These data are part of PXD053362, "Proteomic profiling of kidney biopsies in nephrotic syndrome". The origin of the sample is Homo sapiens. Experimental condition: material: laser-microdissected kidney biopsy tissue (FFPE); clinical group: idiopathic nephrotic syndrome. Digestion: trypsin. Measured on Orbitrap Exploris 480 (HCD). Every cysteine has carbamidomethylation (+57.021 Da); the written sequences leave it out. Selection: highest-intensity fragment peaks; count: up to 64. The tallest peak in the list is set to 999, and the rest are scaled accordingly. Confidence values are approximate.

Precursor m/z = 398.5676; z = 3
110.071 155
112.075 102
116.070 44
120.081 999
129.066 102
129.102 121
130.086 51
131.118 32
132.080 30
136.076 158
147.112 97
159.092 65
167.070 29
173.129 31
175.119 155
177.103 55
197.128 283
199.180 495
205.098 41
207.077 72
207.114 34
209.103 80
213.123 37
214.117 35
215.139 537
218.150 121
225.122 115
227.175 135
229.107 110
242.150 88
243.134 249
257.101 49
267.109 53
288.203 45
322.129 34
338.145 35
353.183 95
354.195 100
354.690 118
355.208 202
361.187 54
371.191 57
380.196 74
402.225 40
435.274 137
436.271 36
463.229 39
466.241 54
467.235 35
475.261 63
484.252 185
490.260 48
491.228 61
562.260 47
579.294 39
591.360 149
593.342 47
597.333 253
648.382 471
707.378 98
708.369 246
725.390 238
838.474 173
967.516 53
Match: LLEIQLEHAK
Chance of being right: 0.99
Other contenders: -
Chemical formula: C54H92N14O16 | Monoisotopic mass: 1192.6816 Da | Explained intensity: 39% | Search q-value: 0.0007 | Protein: Electrogenic aspartate/glutamate antiporter SLC25A13, mitochondrial (SLC25A13, Q9UJS0) | Organism: Homo sapiens | Residues whose order the peaks leave open: none
Assigned peaks: a2 (199.18) | y5 (597.33) | y6-NH3 (708.37) | y6 (725.39) | y3 (355.21) | y4 (484.25) | y7 (838.47) | immonium H (110.07) | b2 (227.18) | y2 (218.15) | y1-H2O (129.10) | y6-NH3++ (354.69) | y6-H2O++ (354.20) | y6-H2O (707.38) | y1 (147.11) | EIQ-H2O internal (353.18) | y8-H2O++ (475.26) | EIQ internal (371.19) | y4-H2O (466.24) | y8 (967.52) | y1-NH3 (130.09) | EHA internal (338.15)